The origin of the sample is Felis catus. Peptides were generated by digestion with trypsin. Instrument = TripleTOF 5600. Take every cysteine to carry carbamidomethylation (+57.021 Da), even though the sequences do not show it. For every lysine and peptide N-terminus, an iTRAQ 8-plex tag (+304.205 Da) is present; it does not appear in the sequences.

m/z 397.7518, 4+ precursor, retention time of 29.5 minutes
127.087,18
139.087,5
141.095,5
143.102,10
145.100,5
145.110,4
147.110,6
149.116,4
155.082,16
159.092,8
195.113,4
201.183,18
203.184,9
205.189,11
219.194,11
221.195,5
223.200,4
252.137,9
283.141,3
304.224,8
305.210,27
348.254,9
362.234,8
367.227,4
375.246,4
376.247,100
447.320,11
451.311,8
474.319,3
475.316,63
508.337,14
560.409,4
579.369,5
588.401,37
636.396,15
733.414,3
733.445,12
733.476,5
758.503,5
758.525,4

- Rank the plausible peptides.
  AVLLGPPGAGK (probable)

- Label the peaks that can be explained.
  451.311 y_1 | 508.337 y_2 | 579.369 y_3 | 636.396 y_4 | 733.445 y_5 | 367.227 y_5²⁺ | 376.247 b_1 | 475.316 b_2 | 588.401 b_3 | 758.503 b_5 | 348.254 a_1 | 447.320 a_2 | 560.409 a_3 | 127.087 int GP-CO | 155.082 int GP | 195.113 int PP | 283.141 int PGAG | 305.210 intact tag

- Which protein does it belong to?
  Adenylate kinase 2, mitochondrial (AK2, A0ABI8AP21), residues 20 to 30.

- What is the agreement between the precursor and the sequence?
  theoretical_mz=397.7565; error=-11.8 ppm.

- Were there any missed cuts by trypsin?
  Count: 0.